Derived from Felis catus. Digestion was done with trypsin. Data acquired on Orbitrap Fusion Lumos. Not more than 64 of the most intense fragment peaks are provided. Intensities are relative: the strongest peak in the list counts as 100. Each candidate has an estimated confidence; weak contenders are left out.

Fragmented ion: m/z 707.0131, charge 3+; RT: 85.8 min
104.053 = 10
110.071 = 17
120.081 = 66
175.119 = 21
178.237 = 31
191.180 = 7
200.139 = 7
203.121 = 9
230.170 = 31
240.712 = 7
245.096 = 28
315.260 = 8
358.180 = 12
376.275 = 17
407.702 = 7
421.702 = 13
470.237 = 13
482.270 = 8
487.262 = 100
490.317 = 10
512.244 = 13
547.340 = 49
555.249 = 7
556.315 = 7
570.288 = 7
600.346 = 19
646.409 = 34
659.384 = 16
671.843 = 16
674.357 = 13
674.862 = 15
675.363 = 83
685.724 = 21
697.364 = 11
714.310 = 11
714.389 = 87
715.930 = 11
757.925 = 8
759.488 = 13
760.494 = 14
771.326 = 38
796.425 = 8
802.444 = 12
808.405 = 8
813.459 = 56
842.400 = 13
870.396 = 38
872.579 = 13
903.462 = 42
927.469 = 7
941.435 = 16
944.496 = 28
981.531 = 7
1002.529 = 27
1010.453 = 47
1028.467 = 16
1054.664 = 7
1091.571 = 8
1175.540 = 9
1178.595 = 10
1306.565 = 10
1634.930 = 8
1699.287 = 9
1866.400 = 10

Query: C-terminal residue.
R, arginine.

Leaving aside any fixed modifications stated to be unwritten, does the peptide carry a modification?
The answer is no.

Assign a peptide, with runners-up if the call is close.
SVTHSSDGVASFMVNLPSGAR
P(correct): 0.99

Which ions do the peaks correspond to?
ion	m/z
Imm-M	104.053
Imm-H	110.071
Imm-F	120.081
y1	175.119
y5-17	470.237
y5	487.262
b5	512.244
y6	600.346
y13^2	674.862
y7-17	697.364
b7	714.310
y7	714.389
b8	771.326
y8-17	796.425
y8	813.459
a9	842.400
b9	870.396
y9-17	927.469
b10	941.435
y9	944.496
b11-18	1010.453
b11	1028.467
y10	1091.571
b12	1175.540
y11	1178.595
b13	1306.565

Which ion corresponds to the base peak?
The ion observed at m/z 487.262 is y5. It represents the last 5 residues (PSGAR), charge 1+.

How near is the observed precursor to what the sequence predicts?
The computed m/z is 707.0127; the error is therefore +0.5 ppm.

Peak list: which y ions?
y1, y5, y6, y7, y8, y9, y10, y11 and y13.